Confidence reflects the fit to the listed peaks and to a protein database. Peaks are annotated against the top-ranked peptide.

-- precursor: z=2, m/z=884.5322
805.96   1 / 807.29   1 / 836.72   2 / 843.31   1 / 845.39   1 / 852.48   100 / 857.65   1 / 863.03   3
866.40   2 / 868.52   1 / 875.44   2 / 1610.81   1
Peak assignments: 836.72 -> y(5) | 875.44 -> p-H2O++
Sequences that fit:
#1 [TMT6plex]-K[TMT6plex]EESISLM[Oxidation]K[TMT6plex], 0.90
PTMs: a TMT 6/10/11-plex tag on the N-terminus, a TMT 6/10/11-plex tag on K1, oxidation on M8 and a TMT 6/10/11-plex tag on K9 | Chemical formula: C69[13C]12H141N14[15N]3O23S | Monoisotopic mass: 1767.0421 Da | Share of listed intensity explained: 4% | Cleavages seen: 1 of 8 | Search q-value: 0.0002 | Protein match: Structural maintenance of chromosomes protein 3 (SMC3, Q9UQE7) | Protein's organism: Homo sapiens | Measured neutral mass: 1767.050 Da | Stretches of unproven order: K1-S4, I5-K9

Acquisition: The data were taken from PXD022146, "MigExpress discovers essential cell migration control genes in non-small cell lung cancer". The sample was sourced from Homo sapiens. Experimental condition: material: cultured cells (cell lysate); medium: RPMI with 10% FBS. The digest was prepared with trypsin. Acquired on Orbitrap Fusion Lumos with CID. Fragment masses are of low resolution, good to about 0.5 m/z.